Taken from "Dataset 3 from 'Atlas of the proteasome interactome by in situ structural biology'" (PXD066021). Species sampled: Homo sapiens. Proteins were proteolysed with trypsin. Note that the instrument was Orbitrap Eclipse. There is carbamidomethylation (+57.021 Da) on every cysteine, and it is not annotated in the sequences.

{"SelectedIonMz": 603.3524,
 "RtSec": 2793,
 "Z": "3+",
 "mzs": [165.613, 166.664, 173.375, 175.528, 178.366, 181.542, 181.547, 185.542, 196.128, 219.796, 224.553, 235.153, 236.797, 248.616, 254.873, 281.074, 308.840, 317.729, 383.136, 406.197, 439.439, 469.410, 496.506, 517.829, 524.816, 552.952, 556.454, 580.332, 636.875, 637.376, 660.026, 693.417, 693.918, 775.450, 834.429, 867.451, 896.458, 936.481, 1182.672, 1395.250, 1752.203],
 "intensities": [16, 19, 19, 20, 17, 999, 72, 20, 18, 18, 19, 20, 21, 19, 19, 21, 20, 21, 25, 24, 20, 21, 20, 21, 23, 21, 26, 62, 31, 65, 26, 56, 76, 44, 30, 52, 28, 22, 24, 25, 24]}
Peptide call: VATGKLPINHQIIYQL
Conf.: tentative
Other possibilities: none found
Precursor neutral mass: 1807.035 Da
Matched peaks: 580.332 -> b11^2+, 636.875 -> b12^2+, 693.417 -> b13^2+, 406.197 -> y3-NH3, 693.918 -> b13^2+ iso1